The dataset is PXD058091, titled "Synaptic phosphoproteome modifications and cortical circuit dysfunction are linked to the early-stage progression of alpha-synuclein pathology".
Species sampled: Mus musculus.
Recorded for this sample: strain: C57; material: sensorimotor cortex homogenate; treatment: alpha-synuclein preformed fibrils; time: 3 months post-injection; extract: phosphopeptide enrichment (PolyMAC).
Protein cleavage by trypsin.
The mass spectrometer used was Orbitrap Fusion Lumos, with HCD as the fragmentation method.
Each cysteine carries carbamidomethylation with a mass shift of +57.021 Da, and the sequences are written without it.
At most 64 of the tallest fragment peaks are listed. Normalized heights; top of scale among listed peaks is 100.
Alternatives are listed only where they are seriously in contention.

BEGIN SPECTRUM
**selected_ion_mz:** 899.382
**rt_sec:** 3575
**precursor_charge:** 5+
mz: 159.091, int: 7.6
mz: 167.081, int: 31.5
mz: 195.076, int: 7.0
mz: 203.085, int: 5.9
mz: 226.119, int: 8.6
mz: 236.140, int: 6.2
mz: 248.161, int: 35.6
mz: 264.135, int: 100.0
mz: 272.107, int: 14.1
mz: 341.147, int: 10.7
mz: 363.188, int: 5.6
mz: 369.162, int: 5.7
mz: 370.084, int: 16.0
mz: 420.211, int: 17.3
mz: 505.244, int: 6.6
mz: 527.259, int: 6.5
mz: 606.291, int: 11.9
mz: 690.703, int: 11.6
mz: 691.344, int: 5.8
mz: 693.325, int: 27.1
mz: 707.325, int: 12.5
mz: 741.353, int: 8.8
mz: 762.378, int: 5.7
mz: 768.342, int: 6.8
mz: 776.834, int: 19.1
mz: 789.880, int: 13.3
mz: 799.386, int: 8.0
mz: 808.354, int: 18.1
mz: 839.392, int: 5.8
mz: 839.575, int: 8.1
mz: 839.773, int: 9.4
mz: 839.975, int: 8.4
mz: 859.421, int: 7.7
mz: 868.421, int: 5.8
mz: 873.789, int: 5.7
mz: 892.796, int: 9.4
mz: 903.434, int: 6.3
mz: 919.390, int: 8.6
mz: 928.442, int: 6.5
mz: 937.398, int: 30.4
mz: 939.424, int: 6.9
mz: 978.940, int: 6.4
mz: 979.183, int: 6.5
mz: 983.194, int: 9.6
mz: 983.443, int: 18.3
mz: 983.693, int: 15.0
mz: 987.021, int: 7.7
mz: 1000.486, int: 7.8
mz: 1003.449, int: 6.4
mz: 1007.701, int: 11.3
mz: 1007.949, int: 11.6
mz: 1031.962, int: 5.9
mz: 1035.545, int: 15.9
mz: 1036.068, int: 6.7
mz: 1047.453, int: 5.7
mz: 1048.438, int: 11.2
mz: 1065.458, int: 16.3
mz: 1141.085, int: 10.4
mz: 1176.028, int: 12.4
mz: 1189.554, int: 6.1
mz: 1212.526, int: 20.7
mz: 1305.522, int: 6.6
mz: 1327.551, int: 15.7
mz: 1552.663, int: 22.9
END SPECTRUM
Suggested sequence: MAS(+79.97)PPPSGPPSAAHTPFHQS(+79.97)PVEEKSEPQDFQEDSWGDTK [50%] or MAS(+79.97)PPPSGPPSAAHT(+79.97)PFHQSPVEEKSEPQDFQEDSWGDTK [25%] or MAS(+79.97)PPPSGPPS(+79.97)AAHTPFHQSPVEEKSEPQDFQEDSWGDTK [10%]
The doubt is over which residue is modified.
From protein: Microtubule-associated protein 1A (Map1a, Q9QYR6)
Taxon: Mus musculus
Observed mass: 4491.874 Da
Fragment assignments (first sequence): 248.161 [y2], 363.188 [y3], 420.211 [y4], 606.291 [y5], 693.325 [y6], 808.354 [y7], 937.398 [y8], 1065.458 [y9], 1212.526 [y10], 1327.551 [y11], 1552.663 [y13], 776.834 [y13 2+], 1176.028 [y20 2+], 203.085 [b2], 370.084 [b3], 919.390 [y8-H2O], 1047.453 [y9-H2O], 1048.438 [y9-NH3], 272.107 [b3-H3PO4], 369.162 [b4-H3PO4], 707.325 [b8-H3PO4], 226.119 [internal PQ], 341.147 [internal PQD], 159.091 [immonium W]